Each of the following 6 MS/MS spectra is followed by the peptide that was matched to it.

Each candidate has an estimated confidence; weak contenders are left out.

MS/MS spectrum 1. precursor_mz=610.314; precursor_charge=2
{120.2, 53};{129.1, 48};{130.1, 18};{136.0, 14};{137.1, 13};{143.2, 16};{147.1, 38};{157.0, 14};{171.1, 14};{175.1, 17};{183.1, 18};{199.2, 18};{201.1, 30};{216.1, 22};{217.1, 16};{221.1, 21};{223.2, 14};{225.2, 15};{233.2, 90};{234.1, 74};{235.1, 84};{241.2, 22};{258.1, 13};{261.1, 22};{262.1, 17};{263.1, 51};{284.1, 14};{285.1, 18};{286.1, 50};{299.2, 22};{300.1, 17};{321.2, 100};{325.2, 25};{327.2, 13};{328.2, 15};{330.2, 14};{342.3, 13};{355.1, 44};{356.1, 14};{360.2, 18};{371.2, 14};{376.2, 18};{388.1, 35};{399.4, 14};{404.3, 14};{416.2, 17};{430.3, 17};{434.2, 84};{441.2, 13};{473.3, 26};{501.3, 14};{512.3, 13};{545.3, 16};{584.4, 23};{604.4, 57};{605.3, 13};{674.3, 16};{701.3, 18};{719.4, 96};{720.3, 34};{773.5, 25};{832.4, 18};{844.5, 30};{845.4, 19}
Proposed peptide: [-17.0265]-QEFIDGILSSK - 0.99
Molecular formula: C55H86N12O19
Share of listed intensity explained: 39%
Bond coverage: 7 of 10
Source protein: Dystonin (Dst, Q91ZU6)
Species: Mus musculus
Observed mass: 1218.613 Da
Assigned peaks:
| m/z | ion |
|---|---|
| 147.1 | y1 +K |
| 321.2 | y3 +SS |
| 434.2 | y4 +L |
| 604.4 | y6 +GI |
| 719.4 | y7 +D |
| 832.4 | y8 +I |
| 241.2 | b2 +[-17.0265]-QE |
| 388.1 | b3 +F |
| 501.3 | b4 +I |
| 129.1 | y1-H2O |
| 216.1 | y2-H2O |
| 371.2 | b3-NH3 |
| 473.3 | a4 |
| 360.2 | a3 or y7++ |
| 120.2 | immonium F |
| 605.3 | y6 isotope |
| 720.3 | y7 isotope |

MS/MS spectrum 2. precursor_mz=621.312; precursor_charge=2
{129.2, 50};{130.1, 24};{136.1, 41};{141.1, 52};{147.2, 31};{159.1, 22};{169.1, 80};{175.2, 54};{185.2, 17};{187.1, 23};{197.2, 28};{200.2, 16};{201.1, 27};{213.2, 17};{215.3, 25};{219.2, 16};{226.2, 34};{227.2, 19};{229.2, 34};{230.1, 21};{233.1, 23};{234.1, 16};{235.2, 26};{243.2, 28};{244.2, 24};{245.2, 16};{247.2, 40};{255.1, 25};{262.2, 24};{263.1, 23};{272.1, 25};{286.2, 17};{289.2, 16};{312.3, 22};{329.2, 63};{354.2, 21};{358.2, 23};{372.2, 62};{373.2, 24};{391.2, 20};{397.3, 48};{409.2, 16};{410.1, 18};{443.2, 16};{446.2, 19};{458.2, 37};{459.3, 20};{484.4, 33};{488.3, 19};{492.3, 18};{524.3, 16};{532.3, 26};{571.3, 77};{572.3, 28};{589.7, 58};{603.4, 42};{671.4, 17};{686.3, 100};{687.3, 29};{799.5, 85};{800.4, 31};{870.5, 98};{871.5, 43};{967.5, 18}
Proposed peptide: [-17.0265]-QYPALDLEGPR - 0.99
Molecular formula: C56H84N14O18
Share of listed intensity explained: 46%
Bond coverage: 9 of 10
Source protein: Formin-2 (Fmn2, Q9JL04)
Species: Mus musculus
Observed mass: 1240.609 Da
Assigned peaks:
| m/z | ion |
|---|---|
| 175.2 | y1 +R |
| 272.1 | y2 +P |
| 329.2 | y3 +G |
| 458.2 | y4 +E |
| 571.3 | y5 +L |
| 286.2 | y5++ |
| 686.3 | y6 +D |
| 799.5 | y7 +L |
| 870.5 | y8 +A |
| 967.5 | y9 +P |
| 484.4 | y9++ |
| 372.2 | b3 +[-17.0265]-QYP |
| 443.2 | b4 +A |
| 671.4 | b6 +LD |
| 255.1 | y2-NH3 |
| 354.2 | b3-H2O |
| 247.2 | a2 |
| 136.1 | immonium Y |
| 572.3 | y5 isotope |
| 687.3 | y6 isotope |
| 800.4 | y7 isotope |
| 871.5 | y8 isotope |

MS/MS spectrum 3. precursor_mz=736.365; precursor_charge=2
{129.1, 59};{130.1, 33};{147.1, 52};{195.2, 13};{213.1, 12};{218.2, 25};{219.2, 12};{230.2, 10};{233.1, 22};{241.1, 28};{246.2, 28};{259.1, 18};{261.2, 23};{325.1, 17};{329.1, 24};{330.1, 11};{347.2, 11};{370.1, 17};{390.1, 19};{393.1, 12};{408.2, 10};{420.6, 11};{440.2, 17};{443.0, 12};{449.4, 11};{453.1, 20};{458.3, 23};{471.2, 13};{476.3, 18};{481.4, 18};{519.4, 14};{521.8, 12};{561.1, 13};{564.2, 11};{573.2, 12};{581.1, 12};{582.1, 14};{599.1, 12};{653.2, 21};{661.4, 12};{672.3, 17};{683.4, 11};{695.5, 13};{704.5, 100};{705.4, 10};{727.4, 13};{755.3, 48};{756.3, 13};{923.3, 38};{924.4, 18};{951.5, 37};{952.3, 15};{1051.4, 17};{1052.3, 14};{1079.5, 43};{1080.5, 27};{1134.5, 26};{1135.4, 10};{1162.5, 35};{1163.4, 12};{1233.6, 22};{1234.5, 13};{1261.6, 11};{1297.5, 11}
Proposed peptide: [-17.0265]-QEETQRPVQM[+15.9949]VK - 0.99
Molecular formula: C61H102N18O22S
Share of listed intensity explained: 36%
Bond coverage: 9 of 11
Source protein: EH domain-containing protein 3 (Ehd3, Q9QXY6)
Species: Mus musculus
Observed mass: 1470.715 Da
Assigned peaks:
| m/z | ion |
|---|---|
| 147.1 | y1 +K |
| 246.2 | y2 +V |
| 393.1 | y3 +M[+15.9949] |
| 241.1 | b2 +[-17.0265]-QE |
| 370.1 | b3 +E |
| 471.2 | b4 +T |
| 599.1 | b5 +Q |
| 755.3 | b6 +R |
| 951.5 | b8 +PV |
| 476.3 | b8++ |
| 1079.5 | b9 +Q |
| 129.1 | y1-H2O |
| 453.1 | b4-H2O |
| 213.1 | a2 |
| 727.4 | prec-H2O++ |
| 756.3 | b6 isotope |
| 952.3 | b8 isotope |
| 1080.5 | b9 isotope |

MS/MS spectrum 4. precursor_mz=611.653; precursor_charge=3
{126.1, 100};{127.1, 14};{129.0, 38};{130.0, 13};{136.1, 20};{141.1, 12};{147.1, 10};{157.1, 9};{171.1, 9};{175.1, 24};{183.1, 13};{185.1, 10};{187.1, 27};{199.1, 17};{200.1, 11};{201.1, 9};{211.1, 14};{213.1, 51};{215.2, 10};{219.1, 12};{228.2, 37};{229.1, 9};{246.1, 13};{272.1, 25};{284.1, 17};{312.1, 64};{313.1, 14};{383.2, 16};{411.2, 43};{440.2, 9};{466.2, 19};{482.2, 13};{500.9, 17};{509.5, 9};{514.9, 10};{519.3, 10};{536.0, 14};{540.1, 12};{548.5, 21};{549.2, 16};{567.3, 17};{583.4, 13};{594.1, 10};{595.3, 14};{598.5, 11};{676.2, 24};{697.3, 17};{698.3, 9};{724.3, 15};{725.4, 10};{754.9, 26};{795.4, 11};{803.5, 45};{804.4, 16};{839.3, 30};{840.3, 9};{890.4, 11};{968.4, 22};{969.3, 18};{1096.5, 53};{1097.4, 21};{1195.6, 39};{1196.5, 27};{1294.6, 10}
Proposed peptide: GK[+42.0106]PDVVVKEDEEYKR - 0.98
Molecular formula: C80H129N21O28
Share of listed intensity explained: 37%
Bond coverage: 12 of 14
Source protein: Acetyl-CoA acetyltransferase, mitochondrial (Acat1, Q8QZT1)
Species: Mus musculus
Observed mass: 1831.937 Da
Assigned peaks:
| m/z | ion |
|---|---|
| 175.1 | y1 +R |
| 466.2 | y3 +YK |
| 595.3 | y4 +E |
| 724.3 | y5 +E |
| 839.3 | y6 +D |
| 968.4 | y7 +E |
| 1096.5 | y8 +K |
| 1195.6 | y9 +V |
| 598.5 | y9++ |
| 1294.6 | y10 +V |
| 697.3 | y11++ +V |
| 754.9 | y12++ +D |
| 803.5 | y13++ +P |
| 228.2 | b2 +GK[+42.0106] |
| 440.2 | b4 +PD |
| 157.1 | y1-H2O |
| 211.1 | b2-NH3 |
| 136.1 | immonium Y |
| 840.3 | y6 isotope |
| 1097.4 | y8 isotope |
| 1196.5 | y9 isotope |

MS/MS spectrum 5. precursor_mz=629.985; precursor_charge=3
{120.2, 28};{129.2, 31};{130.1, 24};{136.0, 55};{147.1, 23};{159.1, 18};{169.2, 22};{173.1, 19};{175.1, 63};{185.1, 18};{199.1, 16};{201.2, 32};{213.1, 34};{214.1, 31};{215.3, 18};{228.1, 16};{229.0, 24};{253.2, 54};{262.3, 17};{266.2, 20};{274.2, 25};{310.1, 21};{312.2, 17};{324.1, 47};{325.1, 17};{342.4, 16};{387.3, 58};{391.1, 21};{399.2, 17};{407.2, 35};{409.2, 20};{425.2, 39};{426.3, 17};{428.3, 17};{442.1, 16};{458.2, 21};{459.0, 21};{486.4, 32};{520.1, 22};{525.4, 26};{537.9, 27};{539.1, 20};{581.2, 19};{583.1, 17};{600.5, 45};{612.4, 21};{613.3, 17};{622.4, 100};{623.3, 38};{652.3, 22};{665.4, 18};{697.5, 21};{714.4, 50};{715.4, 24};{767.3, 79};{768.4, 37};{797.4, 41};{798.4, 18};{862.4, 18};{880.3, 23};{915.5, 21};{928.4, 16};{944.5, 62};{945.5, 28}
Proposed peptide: DHATLNDIFM[+15.9949]NNVIVR - 0.99
Molecular formula: C81H130N24O26S
Share of listed intensity explained: 37%
Bond coverage: 12 of 15
Source protein: SLIT-ROBO Rho GTPase-activating protein 3 (Srgap3, Q812A2)
Species: Mus musculus
Observed mass: 1886.933 Da
Assigned peaks:
| m/z | ion |
|---|---|
| 175.1 | y1 +R |
| 274.2 | y2 +V |
| 387.3 | y3 +I |
| 486.4 | y4 +V |
| 600.5 | y5 +N |
| 714.4 | y6 +N |
| 253.2 | b2 +DH |
| 324.1 | b3 +A |
| 425.2 | b4 +T |
| 213.1 | b4++ |
| 652.3 | b6 +LN |
| 767.3 | b7 +D |
| 880.3 | b8 +I |
| 407.2 | b4-H2O |
| 120.2 | immonium F |
| 715.4 | y6 isotope |
| 768.4 | b7 isotope |

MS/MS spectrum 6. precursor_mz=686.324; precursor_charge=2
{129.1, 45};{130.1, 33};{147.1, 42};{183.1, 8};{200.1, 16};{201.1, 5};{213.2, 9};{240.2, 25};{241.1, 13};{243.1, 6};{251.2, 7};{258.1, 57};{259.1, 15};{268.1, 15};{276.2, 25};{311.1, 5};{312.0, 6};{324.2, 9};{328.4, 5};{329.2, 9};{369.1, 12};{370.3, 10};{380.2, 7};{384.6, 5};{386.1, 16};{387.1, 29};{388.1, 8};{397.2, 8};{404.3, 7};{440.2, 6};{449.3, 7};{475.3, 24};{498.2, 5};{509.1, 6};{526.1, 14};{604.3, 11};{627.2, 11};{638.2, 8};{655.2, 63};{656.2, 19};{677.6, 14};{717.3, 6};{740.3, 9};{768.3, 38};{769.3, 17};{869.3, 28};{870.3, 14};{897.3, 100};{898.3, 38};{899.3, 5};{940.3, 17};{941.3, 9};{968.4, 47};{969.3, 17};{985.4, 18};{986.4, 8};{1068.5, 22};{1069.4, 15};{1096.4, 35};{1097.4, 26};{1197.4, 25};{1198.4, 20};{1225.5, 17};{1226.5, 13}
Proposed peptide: [-17.0265]-QREEEIEAQEK - 0.99
Molecular formula: C56H90N16O24
Share of listed intensity explained: 79%
Bond coverage: 9 of 10
Source protein: DnaJ homolog subfamily C member 8 (Dnajc8, Q6NZB0)
Species: Mus musculus
Observed mass: 1370.633 Da
Assigned peaks:
| m/z | ion |
|---|---|
| 147.1 | y1 +K |
| 276.2 | y2 +E |
| 404.3 | y3 +Q |
| 475.3 | y4 +A |
| 717.3 | y6 +IE |
| 268.1 | b2 +[-17.0265]-QR |
| 397.2 | b3 +E |
| 526.1 | b4 +E |
| 655.2 | b5 +E |
| 768.3 | b6 +I |
| 384.6 | b6++ |
| 897.3 | b7 +E |
| 449.3 | b7++ |
| 968.4 | b8 +A |
| 1096.4 | b9 +Q |
| 1225.5 | b10 +E |
| 129.1 | y1-H2O |
| 258.1 | y2-H2O |
| 386.1 | y3-H2O |
| 387.1 | y3-NH3 |
| 251.2 | b2-NH3 |
| 380.2 | b3-NH3 |
| 509.1 | b4-NH3 |
| 638.2 | b5-NH3 |
| 240.2 | a2 |
| 369.1 | a3 |
| 498.2 | a4 |
| 627.2 | a5 |
| 740.3 | a6 |
| 869.3 | a7 |
| 940.3 | a8 |
| 1068.5 | a9 |
| 1197.4 | a10 |
| 604.3 | y5 or b10-H2O++ |
| 677.6 | prec-H2O++ |
| 388.1 | y3-NH3 isotope |
| 656.2 | b5 isotope |
| 769.3 | b6 isotope |
| 898.3 | b7 isotope |
| 969.3 | b8 isotope |
| 1097.4 | b9 isotope |
| 1226.5 | b10 isotope |

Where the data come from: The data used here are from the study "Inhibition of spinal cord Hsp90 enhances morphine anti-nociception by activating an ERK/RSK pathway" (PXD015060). In terms of species, the sample is from Mus musculus. Instrument used: Orbitrap Fusion Lumos. Expect fragment mass errors of up to 0.5 m/z.